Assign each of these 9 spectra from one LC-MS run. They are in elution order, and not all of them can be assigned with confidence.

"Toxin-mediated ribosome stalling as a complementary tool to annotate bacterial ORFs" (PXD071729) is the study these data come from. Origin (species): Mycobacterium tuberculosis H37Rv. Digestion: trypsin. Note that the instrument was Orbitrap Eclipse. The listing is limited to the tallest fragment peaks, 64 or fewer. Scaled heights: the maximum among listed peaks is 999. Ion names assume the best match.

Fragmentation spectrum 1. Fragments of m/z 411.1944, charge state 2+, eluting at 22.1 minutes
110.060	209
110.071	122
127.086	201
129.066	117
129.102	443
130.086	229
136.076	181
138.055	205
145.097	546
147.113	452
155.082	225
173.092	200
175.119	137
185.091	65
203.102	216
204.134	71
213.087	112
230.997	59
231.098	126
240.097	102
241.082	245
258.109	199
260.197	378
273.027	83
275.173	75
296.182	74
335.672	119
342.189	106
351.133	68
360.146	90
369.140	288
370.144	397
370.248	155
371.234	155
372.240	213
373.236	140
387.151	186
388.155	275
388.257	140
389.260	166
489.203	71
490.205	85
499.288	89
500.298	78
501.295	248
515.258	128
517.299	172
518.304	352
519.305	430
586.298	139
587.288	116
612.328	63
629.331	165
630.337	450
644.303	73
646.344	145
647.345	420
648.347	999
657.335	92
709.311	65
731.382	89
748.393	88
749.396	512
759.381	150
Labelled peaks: nothing assigned
Matches: no reliable match

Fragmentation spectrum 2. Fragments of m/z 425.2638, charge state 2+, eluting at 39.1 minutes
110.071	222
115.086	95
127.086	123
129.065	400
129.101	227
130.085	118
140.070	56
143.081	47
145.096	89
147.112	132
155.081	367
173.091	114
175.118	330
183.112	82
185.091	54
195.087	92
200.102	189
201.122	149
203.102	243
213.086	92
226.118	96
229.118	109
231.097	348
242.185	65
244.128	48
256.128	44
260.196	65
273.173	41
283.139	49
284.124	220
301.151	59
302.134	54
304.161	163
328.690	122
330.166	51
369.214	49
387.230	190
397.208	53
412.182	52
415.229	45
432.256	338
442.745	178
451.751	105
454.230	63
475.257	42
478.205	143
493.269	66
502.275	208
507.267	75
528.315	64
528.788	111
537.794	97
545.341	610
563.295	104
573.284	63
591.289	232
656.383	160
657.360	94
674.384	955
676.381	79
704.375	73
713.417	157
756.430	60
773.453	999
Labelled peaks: nothing assigned
Matches: no reliable match
A peptide near this m/z would explain some peaks: AGAATEVELKER [z=3] - 129.07 = b2+; 175.12 = y1+; 200.10 = b3+; 304.16 = y2+; 432.26 = y3+; 545.34 = y4+; 674.38 = y5+; 773.45 = y6+

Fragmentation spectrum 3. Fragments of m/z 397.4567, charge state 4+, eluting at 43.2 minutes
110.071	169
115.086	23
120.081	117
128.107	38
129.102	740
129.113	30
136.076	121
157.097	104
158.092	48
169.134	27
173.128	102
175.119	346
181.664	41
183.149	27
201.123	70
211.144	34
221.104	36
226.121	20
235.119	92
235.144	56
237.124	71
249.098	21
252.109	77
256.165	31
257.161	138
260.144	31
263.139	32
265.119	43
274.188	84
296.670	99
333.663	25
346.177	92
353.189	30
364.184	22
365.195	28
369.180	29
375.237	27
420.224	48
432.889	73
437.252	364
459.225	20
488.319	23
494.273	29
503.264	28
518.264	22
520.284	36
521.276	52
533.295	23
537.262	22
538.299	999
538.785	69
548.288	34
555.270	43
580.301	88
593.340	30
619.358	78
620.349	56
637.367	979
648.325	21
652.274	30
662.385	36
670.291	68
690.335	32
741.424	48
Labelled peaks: nothing assigned
Matches: no reliable match

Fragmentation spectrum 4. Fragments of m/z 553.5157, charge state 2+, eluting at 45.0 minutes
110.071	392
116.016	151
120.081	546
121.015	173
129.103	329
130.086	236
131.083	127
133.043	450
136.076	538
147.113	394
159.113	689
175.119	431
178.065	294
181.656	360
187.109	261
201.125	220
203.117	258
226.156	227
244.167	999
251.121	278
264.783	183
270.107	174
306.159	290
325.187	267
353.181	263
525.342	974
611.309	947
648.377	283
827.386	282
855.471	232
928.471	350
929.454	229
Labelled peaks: nothing assigned
Matches: no reliable match

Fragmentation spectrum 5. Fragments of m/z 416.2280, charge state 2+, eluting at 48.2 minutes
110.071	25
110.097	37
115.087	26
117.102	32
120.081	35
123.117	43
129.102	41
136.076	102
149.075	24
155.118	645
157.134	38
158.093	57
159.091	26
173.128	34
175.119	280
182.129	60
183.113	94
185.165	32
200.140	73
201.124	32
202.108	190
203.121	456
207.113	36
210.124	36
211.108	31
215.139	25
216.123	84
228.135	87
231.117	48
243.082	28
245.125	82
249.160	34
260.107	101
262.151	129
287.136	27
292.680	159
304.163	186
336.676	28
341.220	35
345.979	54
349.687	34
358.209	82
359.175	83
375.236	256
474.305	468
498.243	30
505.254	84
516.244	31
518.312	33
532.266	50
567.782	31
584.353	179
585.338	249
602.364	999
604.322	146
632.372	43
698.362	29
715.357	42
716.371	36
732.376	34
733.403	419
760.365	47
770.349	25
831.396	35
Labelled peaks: 175.12 = y1+ +R; 505.25 = y4+ +SGW; 604.32 = y5+ +V; 732.38 = y6+ +Q; 228.14 = b2+ +VQ; 158.09 = y1-NH3+; 715.36 = y6-NH3+; 210.12 = b2-H2O+; 211.11 = b2-NH3+; 200.14 = a2+; 159.09 = Imm-W
Matches:
#1 VQVSGWR (confidence 75%)
Looks chimeric with: VMQVLSR [z=2] - 231.12 = b2+; 262.15 = y2+; 359.18 = b3+; 375.24 = y3+; 474.31 = y4+; 602.36 = y5+; 733.40 = y6+

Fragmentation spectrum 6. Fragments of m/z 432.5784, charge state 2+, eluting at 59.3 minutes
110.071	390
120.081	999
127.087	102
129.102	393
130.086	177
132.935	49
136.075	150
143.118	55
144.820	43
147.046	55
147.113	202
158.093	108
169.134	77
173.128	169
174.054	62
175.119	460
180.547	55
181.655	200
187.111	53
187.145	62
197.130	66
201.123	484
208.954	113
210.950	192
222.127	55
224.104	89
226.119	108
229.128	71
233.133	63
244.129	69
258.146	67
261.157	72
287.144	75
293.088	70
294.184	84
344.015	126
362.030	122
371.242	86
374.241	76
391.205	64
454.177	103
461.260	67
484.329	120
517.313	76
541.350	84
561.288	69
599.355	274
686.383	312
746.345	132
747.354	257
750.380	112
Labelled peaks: nothing assigned
Matches: no confident match

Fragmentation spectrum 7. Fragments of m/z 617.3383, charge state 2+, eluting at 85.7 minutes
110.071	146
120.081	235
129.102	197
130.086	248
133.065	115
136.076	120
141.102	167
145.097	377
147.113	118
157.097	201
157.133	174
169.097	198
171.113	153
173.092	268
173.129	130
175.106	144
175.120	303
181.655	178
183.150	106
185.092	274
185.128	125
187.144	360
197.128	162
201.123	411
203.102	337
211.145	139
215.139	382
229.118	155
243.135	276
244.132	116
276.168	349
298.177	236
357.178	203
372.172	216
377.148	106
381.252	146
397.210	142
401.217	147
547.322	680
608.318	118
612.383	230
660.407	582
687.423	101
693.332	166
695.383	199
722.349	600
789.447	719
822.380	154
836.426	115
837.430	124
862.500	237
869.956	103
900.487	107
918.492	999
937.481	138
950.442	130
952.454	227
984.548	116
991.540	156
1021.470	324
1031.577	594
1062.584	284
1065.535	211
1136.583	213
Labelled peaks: nothing assigned
Matches: no peptide assigned

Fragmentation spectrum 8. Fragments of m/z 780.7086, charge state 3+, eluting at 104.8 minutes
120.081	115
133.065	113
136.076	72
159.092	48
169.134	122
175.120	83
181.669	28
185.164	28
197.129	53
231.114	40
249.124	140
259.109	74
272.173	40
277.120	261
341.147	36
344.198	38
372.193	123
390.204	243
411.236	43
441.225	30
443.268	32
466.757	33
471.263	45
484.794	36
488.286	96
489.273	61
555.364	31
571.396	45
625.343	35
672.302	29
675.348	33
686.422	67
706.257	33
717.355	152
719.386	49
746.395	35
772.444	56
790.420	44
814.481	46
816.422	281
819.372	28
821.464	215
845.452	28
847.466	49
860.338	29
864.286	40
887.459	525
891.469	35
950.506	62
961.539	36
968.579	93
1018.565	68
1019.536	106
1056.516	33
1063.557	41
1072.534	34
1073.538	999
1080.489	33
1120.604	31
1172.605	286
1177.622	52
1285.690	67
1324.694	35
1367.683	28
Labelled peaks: nothing assigned
Matches: not identified
A peptide near this m/z would explain some peaks: EFLVWAVNDAIER [z=2] - 175.12 = y1+; 277.12 = b2+; 390.20 = b3+; 488.29 = y4+; 489.27 = b4+; 675.35 = b5+; 717.36 = y6+; 816.42 = y7+; 845.45 = b7+; 887.46 = y8+; 1073.54 = y9+; 1172.61 = y10+; 1285.69 = y11+

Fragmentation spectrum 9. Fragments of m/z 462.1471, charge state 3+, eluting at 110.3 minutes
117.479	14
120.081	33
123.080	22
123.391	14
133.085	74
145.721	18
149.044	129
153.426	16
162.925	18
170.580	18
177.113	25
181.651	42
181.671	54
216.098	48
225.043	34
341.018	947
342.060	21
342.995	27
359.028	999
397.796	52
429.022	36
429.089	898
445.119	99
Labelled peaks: nothing assigned
Matches: unidentified